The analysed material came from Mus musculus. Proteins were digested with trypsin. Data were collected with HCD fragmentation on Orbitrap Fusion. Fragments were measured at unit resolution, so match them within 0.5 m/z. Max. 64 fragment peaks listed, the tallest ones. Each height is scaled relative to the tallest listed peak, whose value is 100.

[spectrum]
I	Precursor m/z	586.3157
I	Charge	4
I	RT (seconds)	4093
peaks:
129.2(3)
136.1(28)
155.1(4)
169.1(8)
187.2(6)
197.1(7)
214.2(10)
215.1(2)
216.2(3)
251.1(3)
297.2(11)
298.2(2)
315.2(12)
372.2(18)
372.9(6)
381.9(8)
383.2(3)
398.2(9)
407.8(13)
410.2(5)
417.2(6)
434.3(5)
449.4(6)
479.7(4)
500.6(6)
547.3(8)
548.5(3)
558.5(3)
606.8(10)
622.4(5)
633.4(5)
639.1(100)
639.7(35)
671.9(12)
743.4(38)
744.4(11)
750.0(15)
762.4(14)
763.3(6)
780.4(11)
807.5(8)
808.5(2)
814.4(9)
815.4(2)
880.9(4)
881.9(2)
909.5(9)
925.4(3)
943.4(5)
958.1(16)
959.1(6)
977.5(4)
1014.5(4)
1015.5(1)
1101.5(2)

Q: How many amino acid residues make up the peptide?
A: The peptide is 22 residues long.

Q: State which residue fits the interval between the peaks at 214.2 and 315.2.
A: The residue matching the gap of 101.0 is threonine (T), residue mass 101.0.

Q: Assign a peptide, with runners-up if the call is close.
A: VNTIPGFDGVVKDADEAVRIAR, probability 0.99

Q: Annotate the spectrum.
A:
ion	m/z
b2-NH3	197.1
b2	214.2
b3-H2O	297.2
b3	315.2
y7 2+	407.8
b4-H2O	410.2
y10 2+	558.5
y17 3+	606.8
y11 2+	622.4
y18 3+	639.1
y12 2+ or b13 2+	671.9
y14 2+	750.0
y15 2+	807.5
y7	814.4
y7 iso1	815.4
y16 2+	880.9
y17 2+	909.5
y18 2+	958.1
y19 2+	1014.5

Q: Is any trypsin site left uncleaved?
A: Cleavage did not occur after K12 and R19; the total is 2.

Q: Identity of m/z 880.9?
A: The peak at m/z 880.9 is y16 2+: the last 16 residues (FDGVVKDADEAVRIAR), charge 2+.

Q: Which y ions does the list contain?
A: y7, y10, y11, y14, y15, y16, y17, y18 and y19.